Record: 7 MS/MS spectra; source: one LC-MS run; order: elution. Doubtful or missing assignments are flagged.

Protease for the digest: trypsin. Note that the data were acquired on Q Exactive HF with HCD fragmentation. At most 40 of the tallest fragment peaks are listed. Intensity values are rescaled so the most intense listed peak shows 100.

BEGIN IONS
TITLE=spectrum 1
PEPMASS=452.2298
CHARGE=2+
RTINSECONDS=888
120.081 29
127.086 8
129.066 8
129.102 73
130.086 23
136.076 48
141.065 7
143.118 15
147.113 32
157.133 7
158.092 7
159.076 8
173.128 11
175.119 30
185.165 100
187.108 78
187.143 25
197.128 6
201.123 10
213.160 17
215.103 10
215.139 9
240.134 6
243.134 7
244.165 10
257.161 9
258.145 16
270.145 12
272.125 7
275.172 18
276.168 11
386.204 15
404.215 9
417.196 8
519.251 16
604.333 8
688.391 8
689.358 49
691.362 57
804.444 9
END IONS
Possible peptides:
- DVGINETR (more likely than not)
Peaks accounted for: 158.092 y1-NH3 | 175.119 y1 | 187.108 a2 | 215.103 b2 | 272.125 b3 | 276.168 y2 | 386.204 y7-NH3++ | 519.251 y4 | 689.358 y6

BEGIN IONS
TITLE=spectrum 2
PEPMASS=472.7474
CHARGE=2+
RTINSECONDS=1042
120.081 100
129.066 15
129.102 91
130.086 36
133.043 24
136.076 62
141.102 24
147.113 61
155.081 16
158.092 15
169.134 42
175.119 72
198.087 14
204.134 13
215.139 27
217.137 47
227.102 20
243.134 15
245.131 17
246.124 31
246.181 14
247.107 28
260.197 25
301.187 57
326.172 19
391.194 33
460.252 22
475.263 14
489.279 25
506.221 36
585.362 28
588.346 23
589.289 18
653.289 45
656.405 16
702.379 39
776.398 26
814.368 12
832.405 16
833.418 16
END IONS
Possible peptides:
- AGC(cam)APEVLK (highly likely)
Intensity explained: 24%
Peaks accounted for: 129.066 b2 | 129.102 y1-H2O | 130.086 y1-NH3 | 133.043 imm C(cam) | 147.113 y1 | 260.197 y2 | 585.362 y5 | 656.405 y6

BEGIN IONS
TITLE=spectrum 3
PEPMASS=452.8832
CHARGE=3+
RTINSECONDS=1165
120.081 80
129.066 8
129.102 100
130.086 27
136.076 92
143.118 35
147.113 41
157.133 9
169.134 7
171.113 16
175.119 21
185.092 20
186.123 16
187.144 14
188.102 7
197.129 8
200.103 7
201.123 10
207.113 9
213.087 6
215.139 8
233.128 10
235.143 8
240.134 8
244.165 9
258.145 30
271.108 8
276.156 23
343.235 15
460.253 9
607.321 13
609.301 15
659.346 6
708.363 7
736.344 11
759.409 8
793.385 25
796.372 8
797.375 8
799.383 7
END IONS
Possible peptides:
- DPYGKYELDEK (highly likely)
Intensity explained: 48%
Peaks accounted for: 129.102 y1-H2O | 130.086 y1-NH3 | 136.076 imm Y | 147.113 y1 | 185.092 a2 | 213.087 b2 | 258.145 y2-H2O | 276.156 y2 | 609.301 int(PYGKY) | 796.372 y6 | 797.375 y6 isotope

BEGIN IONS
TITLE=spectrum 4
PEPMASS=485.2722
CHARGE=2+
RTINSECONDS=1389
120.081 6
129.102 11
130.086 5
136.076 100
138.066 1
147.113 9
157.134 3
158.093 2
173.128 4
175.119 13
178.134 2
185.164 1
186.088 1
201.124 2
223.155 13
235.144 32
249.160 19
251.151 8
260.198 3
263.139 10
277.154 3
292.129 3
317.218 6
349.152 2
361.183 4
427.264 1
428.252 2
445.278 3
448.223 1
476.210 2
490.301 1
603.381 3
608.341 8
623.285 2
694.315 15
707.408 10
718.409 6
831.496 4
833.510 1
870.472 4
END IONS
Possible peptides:
- VYVYQGLK (almost certain)
Intensity explained: 64%
Peaks accounted for: 129.102 y1-H2O | 130.086 y1-NH3 | 136.076 imm Y | 147.113 y1 | 158.093 int(QG-CO) | 186.088 int(QG) | 235.144 a2 | 260.198 y2 | 263.139 b2 | 292.129 int(YQ) | 317.218 y3 | 349.152 int(YQG) | 427.264 y4-H2O | 428.252 y4-NH3 | 445.278 y4 | 608.341 y5 | 707.408 y6 | 870.472 y7

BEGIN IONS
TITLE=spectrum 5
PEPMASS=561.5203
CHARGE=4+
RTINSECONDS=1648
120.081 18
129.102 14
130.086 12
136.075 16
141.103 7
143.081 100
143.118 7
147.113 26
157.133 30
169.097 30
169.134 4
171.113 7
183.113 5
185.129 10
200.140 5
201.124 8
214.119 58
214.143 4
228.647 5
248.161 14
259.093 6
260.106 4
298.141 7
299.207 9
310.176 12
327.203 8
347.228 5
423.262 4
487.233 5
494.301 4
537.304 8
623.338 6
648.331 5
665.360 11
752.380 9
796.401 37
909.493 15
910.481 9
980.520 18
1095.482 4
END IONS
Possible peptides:
- VAAHEAHYTDPAEVEEFVTK (highly likely)
Intensity explained: 26%
Peaks accounted for: 120.081 imm F | 129.102 y1-H2O | 130.086 y1-NH3 | 136.075 imm Y | 143.118 a2 | 147.113 y1 | 171.113 b2 | 248.161 y2 | 298.141 int(PAE) | 347.228 y3 | 494.301 y4 | 623.338 y5 | 752.380 y6 | 1095.482 b10
Further peaks fit a co-eluting peptide: AAALMQNLYK (2+), giving 143.081 b2 | 214.119 b3 | 310.176 y2 | 327.203 b4 | 423.262 y3 | 537.304 y4 | 665.360 y5 | 796.401 y6 | 980.520 y8

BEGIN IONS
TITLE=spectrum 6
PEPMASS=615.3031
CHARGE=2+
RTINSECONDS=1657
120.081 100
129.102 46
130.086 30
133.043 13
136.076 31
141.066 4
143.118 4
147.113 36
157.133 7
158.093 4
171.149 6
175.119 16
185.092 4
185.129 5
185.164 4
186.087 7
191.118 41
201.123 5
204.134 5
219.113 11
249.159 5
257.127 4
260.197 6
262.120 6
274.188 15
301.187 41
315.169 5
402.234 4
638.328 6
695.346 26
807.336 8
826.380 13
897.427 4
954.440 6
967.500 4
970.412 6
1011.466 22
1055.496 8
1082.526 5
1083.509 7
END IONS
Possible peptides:
- FDC(cam)IRDYLK (more likely than not)
- FDC(cam)VREYLK (less likely)
More than one peptide fits the precursor and some of the fragments.
Peaks accounted for, taking the likeliest candidate: 120.081 imm F | 129.102 y1-H2O | 130.086 y1-NH3 | 133.043 imm C(cam) | 136.076 imm Y | 147.113 y1 | 260.197 y2 | 807.336 b6 | 967.500 y7 | 970.412 b7 | 1055.496 a8 | 1082.526 y8 | 1083.509 b8

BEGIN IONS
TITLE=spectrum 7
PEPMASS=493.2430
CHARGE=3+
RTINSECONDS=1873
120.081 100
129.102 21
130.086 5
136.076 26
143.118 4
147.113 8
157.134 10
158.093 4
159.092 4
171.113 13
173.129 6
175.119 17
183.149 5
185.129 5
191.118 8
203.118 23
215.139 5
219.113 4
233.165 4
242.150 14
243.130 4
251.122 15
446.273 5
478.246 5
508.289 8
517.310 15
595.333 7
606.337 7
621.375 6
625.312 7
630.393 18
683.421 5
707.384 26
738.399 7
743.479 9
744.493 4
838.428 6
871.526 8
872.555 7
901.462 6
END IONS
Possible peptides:
- FADDKYLFMATR (highly likely)
Intensity explained: 40%
Peaks accounted for: 120.081 imm F | 136.076 imm Y | 158.093 y1-NH3 | 175.119 y1 | 191.118 a2 | 219.113 b2 | 478.246 y4 | 625.312 y5 | 738.399 y6 | 901.462 y7
Further peaks fit a co-eluting peptide: IGALLAISAR (2+), giving 171.113 b2 | 242.150 b3 | 446.273 y4 | 517.310 y5 | 630.393 y6 | 743.479 y7